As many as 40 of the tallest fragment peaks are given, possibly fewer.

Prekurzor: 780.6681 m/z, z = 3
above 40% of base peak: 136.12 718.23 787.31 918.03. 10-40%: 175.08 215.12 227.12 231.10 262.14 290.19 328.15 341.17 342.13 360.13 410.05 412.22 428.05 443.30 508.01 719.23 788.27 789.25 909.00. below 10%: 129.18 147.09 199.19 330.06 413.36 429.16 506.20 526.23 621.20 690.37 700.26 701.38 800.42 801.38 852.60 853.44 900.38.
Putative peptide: VDIITEEMPENALPS[+79.9663]DEDDK (0.98)
Chemical formula: C94H151N22O43PS; Monoisotopic mass: 2338.9764 Da; Bonds covered: 9 of 19; Protein: AP-3 complex subunit delta-1 (Ap3d1, O54774); Taxon: Mus musculus; Order not shown by the fragments: V1-D2, I4-E7, M8-L13, E17-D18
What each peak is:
787.31 → y7-H3PO4
918.03 → b16++
788.27 → y6
909.00 → b16-H2O++
328.15 → b3
262.14 → y2
215.12 → b2
443.30 → y7++
360.13 → y3-NH3
789.25 → y6 isotope
800.42 → b7
129.18 → y1-H2O
900.38 → y8-H3PO4
506.20 → y4
147.09 → y1
621.20 → y5
690.37 → y6-H3PO4

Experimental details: The sample was prepared from Mus musculus. The data come from Orbitrap Fusion Lumos. MS2 resolution: low (0.5 m/z tolerance).